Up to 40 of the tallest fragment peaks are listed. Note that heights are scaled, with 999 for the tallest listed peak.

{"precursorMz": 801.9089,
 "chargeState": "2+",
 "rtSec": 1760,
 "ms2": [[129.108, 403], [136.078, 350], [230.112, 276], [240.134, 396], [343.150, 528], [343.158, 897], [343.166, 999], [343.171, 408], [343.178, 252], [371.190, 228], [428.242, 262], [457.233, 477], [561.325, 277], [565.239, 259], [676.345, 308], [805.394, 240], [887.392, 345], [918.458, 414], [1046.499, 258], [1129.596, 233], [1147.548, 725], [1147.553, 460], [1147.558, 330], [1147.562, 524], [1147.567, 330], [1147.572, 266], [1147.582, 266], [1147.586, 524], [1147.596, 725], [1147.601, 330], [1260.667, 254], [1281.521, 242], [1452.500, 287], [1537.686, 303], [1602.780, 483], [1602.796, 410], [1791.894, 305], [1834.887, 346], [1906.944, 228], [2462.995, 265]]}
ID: IDNITQIEDATEKL - 90%
PTMs: none
Mass error: -7.2 ppm
Cleavages seen: 5 of 13
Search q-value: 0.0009
From protein: Tripartite motif-containing protein 14 (TRIM14, Q14142)
Protein positions: 87-100
Observed mass: 1601.803 Da
Order taken from the database: I1-N3, T5-I7, A10-L14
What each peak is: 343.158 b3, 1147.586 y10, 676.345 y6, 561.325 y5, 1260.667 y11, 805.394 y7

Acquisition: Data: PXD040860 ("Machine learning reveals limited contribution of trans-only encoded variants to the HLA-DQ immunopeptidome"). Sample: Homo sapiens. Recorded for this sample: run type: fraction series; strain: IHW09084; material: HLA-homozygous B lymphoblastoid cells; medium: RPMI with 15% fetal bovine serum and sodium pyruvate; extract: HLA-DQ-bound peptides (SPVL3 antibody affinity eluate); fraction: RP-HPLC fraction 23. Enzyme: none (no digestion step). Analysis was carried out on TripleTOF 5600.